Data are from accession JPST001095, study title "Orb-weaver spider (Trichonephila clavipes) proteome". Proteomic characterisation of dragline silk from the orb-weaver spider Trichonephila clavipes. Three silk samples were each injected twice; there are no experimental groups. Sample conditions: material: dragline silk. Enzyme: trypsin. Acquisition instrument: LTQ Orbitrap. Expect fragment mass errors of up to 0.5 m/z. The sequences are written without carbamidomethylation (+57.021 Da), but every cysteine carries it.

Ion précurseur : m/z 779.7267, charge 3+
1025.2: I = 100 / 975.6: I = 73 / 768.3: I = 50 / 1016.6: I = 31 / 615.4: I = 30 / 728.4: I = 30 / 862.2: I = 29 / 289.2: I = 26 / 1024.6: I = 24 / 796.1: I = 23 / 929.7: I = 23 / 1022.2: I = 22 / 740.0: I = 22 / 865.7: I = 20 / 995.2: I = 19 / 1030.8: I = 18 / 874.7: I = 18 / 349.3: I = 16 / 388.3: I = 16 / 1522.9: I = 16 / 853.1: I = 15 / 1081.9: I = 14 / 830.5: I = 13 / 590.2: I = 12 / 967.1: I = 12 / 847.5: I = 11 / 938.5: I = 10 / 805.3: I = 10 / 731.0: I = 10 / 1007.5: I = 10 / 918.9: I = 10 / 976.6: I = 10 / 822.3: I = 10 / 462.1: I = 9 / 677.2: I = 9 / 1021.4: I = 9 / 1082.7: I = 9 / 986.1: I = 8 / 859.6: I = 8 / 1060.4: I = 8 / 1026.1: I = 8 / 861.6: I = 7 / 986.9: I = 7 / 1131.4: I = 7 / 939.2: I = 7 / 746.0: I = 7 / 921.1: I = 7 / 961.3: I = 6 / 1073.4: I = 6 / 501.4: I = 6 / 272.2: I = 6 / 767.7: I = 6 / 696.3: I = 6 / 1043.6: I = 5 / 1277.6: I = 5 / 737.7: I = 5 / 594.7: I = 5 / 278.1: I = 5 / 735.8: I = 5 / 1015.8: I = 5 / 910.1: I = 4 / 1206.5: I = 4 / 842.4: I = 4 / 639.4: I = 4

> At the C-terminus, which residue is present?
Arginine, symbol R.

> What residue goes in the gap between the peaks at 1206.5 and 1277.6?
It works out to 71.1, which fits alanine (A) (residue mass 71.0).

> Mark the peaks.
* 272.2 = y2-NH3
* 278.1 = b2
* 289.2 = y2
* 349.3 = b3
* 388.3 = y3
* 501.4 = y4
* 590.2 = b5
* 615.4 = y5
* 639.4 = b13++
* 677.2 = b6
* 696.3 = b14++
* 728.4 = y6
* 731.0 = b15-H2O++
* 740.0 = b15++
* 746.0 = y14++
* 805.3 = b16++
* 847.5 = b8
* 853.1 = b17-H2O++
* 859.6 = y7
* 862.2 = b17++
* 874.7 = y17++
* 910.1 = b18-H2O++
* 918.9 = b18++
* 929.7 = y18-H2O++
* 938.5 = y18++
* 975.6 = b19++
* 986.1 = y19-H2O++
* 995.2 = y19++
* 1025.2 = b20++
* 1030.8 = y20++
* 1043.6 = y9-NH3
* 1060.4 = y9
* 1081.9 = b21++
* 1206.5 = b12
* 1277.6 = b13

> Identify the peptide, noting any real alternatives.
NYALQSGLNSSAANSMLNLVNR [0.99]